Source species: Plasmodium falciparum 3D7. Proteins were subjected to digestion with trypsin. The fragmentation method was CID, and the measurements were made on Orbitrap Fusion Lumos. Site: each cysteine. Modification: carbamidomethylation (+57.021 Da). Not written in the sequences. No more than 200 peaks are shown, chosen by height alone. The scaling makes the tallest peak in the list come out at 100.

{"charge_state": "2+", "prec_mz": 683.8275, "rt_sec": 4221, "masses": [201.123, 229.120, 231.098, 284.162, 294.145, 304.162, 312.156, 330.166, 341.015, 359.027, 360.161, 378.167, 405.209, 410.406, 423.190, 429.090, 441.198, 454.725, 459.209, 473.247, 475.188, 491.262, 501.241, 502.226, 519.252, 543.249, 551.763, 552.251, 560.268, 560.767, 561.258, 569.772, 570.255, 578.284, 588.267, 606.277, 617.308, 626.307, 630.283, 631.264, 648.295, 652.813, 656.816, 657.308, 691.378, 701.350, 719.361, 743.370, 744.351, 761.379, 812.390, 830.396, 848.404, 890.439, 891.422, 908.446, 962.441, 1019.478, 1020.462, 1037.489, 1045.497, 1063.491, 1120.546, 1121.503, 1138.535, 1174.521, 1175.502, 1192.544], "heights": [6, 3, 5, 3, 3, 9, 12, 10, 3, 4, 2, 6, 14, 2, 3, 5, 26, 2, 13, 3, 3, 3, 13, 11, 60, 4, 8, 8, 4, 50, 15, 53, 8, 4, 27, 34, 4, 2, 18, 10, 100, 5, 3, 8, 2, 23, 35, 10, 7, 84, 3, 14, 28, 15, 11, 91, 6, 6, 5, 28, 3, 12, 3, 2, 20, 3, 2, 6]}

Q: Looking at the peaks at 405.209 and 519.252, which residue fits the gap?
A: Measured gap 114.043 versus residue mass 114.043: a match to asparagine (N).

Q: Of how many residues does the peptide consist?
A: Length: 11 residues.

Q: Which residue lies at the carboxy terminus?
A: Arginine, symbol R.

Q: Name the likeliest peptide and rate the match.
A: N(+0.98)LTEFLENTER
Probability correct: 99%

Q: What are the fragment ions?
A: 201.123 [a2] | 229.120 [b2] | 231.098 [int. TE] | 304.162 [y2] | 312.156 [b3-H2O] | 330.166 [b3] | 378.167 [int. TEF] | 405.209 [y3] | 441.198 [b4-H2O] | 454.725 [y7++] | 459.209 [b4] | 501.241 [y4-H2O] | 502.226 [y4-NH3] | 519.252 [y4] | 560.767 [y9-H2O++] | 561.258 [y9-NH3++] | 569.772 [y9++] | 578.284 [a5] | 588.267 [b5-H2O] | 606.277 [b5] | 617.308 [y10-H2O++] | 630.283 [y5-H2O] | 631.264 [y5-NH3] | 648.295 [y5] | 701.350 [b6-H2O] | 719.361 [b6] | 743.370 [y6-H2O] | 744.351 [y6-NH3] | 761.379 [y6] | 830.396 [b7-H2O] | 848.404 [b7] | 890.439 [y7-H2O] | 891.422 [y7-NH3] | 908.446 [y7] | 962.441 [b8] | 1019.478 [y8-H2O] | 1020.462 [y8-NH3] | 1037.489 [y8] | 1063.491 [b9] | 1121.503 [y9-NH3] | 1138.535 [y9] | 1174.521 [b10-H2O] | 1175.502 [b10-NH3] | 1192.544 [b10]

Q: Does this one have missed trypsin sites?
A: No missed sites.

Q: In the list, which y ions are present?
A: y2, y3, y4, y5, y6, y7, y8 and y9.

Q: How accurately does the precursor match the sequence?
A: Calculation gives m/z 683.8279, hence an error of -0.6 ppm.